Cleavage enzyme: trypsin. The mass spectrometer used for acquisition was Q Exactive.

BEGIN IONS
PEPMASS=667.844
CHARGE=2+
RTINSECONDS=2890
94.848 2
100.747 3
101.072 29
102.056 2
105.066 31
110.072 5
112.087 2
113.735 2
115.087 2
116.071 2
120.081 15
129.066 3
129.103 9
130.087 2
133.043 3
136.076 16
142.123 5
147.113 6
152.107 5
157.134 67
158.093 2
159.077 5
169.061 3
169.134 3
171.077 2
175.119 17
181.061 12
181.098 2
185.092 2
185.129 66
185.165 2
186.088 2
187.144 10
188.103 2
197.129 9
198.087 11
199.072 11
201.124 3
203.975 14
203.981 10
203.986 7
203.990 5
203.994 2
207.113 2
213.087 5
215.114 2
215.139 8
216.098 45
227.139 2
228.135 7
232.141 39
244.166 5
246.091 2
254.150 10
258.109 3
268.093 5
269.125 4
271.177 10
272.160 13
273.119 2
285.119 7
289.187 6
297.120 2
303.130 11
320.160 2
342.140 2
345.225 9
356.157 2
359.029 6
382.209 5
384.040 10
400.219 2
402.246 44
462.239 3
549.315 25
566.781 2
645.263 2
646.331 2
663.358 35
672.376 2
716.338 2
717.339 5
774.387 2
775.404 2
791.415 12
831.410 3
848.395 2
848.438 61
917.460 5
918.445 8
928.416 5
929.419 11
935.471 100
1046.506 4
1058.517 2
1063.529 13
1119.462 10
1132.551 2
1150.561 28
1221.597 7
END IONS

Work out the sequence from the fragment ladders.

The precursor is at m/z 667.844, its charge is 2+, and its neutral mass is 1333.673 Da.

We read the y series from the C-terminus, starting from water plus a proton (19.018):
y1 175.119: +156.101 = R
y2 232.141: +57.022 = G
y3 345.225: +113.084 = L/I
y4 402.246: +57.021 = G
y5 549.315: +147.069 = F
y6 663.358: +114.043 = N
y7 791.415: +128.057 = Q
y8 848.438: +57.023 = G
y9 935.471: +87.033 = S
y10 1063.529: +128.058 = Q
y11 1150.561: +87.032 = S
y12 1221.597: +71.036 = A
Beyond the last y ion, up to the whole peptide (MH+): 113.08 = L/I

The b-ion series, read from the N-terminus, with a start of 1.007 (one proton):
b2 185.129: +184.122 = possibly A + L/I (order not shown)
b3 272.160: +87.031 = S
b4 400.219: +128.059 = Q

Record: peptide LASQSGQNFGLGR, matched; mass 1333.674 Da, calculated. The ladders do not distinguish L from I.

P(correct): 99%
Annotated peaks:
- 101.072: imm(Q)
- 112.087: imm(R-17)
- 120.081: imm(F)
- 157.134: a2
- 158.093: y1-17
- 159.077: int AS
- 175.119: y1
- 185.129: b2
- 186.088: int GQ
- 188.103: int SQ-28
- 198.087: int SQ-18
- 215.114: y2-17
- 216.098: int SQ
- 228.135: int GLG
- 232.141: y2
- 244.166: a3
- 254.150: b3-18
- 272.160: b3
- 273.119: int QSG
- 285.119: int SQS-18
- 303.130: int SQS
- 345.225: y3
- 382.209: b4-18
- 400.219: b4
- 402.246: y4
- 549.315: y5
- 566.781: y11-18(2+)
- 646.331: y6-17
- 663.358: y6
- 774.387: y7-17
- 791.415: y7
- 831.410: y8-17
- 848.438: y8
- 917.460: y9-18
- 918.445: y9-17
- 935.471: y9
- 1046.506: y10-17
- 1063.529: y10
- 1132.551: y11-18
- 1150.561: y11
- 1221.597: y12